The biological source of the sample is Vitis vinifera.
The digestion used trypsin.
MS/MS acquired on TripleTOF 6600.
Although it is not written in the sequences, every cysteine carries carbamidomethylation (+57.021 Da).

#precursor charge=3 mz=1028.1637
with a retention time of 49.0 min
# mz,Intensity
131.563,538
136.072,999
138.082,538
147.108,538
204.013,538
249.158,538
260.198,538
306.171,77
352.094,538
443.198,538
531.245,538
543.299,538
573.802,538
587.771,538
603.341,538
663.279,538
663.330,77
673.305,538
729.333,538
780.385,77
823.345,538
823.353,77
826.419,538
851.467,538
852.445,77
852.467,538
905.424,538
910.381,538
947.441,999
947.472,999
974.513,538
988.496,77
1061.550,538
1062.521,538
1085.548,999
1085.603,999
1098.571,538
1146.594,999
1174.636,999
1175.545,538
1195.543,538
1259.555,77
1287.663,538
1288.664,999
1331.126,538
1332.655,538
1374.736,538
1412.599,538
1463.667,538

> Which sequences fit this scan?
1. GDNREVLYNIISGTSMSCPHASGAAAYIK | 0.99

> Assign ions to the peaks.
y1 147.108, y2 260.198, b4 443.198, b9 2+ 531.245, y11 2+ 543.299, y9 851.467, y9 iso1 852.467, b8 947.472, y10 988.496, y11 1085.548, b22 2+ 1195.543, b24 2+ 1259.555, b11 1287.663, y13 1332.655, b12 1374.736, y14 1463.667